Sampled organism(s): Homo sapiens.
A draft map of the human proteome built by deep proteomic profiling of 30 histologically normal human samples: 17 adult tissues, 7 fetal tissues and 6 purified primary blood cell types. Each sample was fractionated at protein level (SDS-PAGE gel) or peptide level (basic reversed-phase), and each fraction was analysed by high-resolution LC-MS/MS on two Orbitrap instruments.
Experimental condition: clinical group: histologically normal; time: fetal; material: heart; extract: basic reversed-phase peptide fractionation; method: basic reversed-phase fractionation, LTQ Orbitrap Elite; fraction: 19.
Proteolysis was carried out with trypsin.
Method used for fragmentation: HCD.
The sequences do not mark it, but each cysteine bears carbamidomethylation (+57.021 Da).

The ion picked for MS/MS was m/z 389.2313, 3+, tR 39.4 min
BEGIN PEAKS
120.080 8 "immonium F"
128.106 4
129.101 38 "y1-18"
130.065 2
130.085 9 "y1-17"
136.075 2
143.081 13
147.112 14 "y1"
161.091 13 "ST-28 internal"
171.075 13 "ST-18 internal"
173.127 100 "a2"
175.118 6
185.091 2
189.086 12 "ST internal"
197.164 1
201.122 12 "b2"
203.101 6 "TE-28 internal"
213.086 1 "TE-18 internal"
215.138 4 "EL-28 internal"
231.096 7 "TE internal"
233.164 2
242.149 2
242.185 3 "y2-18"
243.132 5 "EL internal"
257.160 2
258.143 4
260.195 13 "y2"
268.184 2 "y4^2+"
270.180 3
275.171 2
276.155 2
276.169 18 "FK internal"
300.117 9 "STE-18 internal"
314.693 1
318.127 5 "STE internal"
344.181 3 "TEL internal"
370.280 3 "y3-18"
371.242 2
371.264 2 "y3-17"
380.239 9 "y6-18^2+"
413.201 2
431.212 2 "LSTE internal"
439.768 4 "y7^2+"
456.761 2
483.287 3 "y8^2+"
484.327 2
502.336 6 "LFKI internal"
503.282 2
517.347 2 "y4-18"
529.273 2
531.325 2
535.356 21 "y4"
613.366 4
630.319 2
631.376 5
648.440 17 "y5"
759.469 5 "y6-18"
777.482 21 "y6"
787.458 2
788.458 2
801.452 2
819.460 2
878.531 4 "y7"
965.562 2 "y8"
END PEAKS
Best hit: SLSTELFKIK
Confidence: 50%
Not ruled out: SLSTELFKLK 50%
Mass alone cannot separate the I and L versions.
Precursor neutral mass: 1164.672 Da